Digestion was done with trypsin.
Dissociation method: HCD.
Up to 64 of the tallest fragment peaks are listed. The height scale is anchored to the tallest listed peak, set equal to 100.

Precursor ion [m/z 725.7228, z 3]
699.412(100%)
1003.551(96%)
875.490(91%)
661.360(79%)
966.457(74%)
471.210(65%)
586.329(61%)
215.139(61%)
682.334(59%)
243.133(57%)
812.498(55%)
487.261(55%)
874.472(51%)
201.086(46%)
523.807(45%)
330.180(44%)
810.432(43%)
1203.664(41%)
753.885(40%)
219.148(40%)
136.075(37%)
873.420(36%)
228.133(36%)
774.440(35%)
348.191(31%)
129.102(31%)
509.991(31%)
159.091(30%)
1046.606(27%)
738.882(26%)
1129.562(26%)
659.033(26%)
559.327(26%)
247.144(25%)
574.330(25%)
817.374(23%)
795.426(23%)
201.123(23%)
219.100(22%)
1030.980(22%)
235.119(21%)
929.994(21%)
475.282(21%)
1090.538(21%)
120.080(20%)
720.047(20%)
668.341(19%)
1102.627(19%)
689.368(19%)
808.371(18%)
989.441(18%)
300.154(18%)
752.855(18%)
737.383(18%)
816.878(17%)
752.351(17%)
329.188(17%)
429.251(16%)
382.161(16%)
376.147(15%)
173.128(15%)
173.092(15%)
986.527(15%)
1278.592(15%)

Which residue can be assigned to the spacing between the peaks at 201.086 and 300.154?
Observed 99.068, residue mass 99.068, matched to valine (V).

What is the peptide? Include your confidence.
AEVQKLQ[+0.9840]MEAPHIIVGTPGR
Probability: 99%
Also possible: nothing close

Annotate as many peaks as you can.
173.092: a2+ | 201.086: b2+ | 300.154: b3+ | 329.188: y3+ | 475.282: y9++ | 487.261: y5+ | 523.807: y10++ | 559.327: y11++ | 586.329: y6+ | 659.033: y18+++ | 682.334: b12++ | 689.368: y13++ | 699.412: y7+ | 720.047: prec-NH3+++ | 738.882: b13++ | 753.885: y14++ | 795.426: b14++ | 810.432: y15++ | 812.498: y8+ | 874.472: y16++ | 929.994: y17-NH3++ | 1046.606: y10+ | 1129.562: b10+